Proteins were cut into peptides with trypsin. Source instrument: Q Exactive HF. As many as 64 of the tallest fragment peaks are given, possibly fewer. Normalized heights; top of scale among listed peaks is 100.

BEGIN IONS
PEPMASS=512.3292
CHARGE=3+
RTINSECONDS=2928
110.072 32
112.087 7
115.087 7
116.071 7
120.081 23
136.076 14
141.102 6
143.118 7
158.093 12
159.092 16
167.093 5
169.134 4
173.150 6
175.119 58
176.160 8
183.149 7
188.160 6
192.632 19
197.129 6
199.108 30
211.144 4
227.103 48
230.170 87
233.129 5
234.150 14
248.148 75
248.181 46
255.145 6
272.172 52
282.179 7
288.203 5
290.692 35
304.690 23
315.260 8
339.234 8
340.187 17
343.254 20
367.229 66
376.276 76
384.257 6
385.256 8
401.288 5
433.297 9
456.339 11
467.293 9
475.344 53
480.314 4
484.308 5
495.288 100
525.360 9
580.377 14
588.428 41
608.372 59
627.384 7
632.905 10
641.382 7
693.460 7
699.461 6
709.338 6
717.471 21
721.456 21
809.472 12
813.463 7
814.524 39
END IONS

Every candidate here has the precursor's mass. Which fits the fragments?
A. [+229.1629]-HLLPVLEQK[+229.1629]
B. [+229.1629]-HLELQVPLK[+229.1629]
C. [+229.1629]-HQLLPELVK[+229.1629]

Result: C, [+229.1629]-HQLLPELVK[+229.1629].

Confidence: secure, 99%
Ions assigned: 376.276 is y1 +K[+229.1629] | 475.344 is y2 +V | 588.428 is y3 +L | 717.471 is y4 +E | 814.524 is y5 +P | 367.229 is b1 +[+229.1629]-H | 495.288 is b2 +Q | 248.148 is b2++ | 608.372 is b3 +L | 304.690 is b3++ | 721.456 is b4 +L | 699.461 is y4-H2O | 339.234 is a1 | 467.293 is a2 | 580.377 is a3 | 693.460 is a4 | 183.149 is int(LP-CO) | 199.108 is int(PE-CO) | 211.144 is int(LP) | 227.103 is int(PE) | 340.187 is int(LPE) | 110.072 is H immonium | 230.170 is whole tag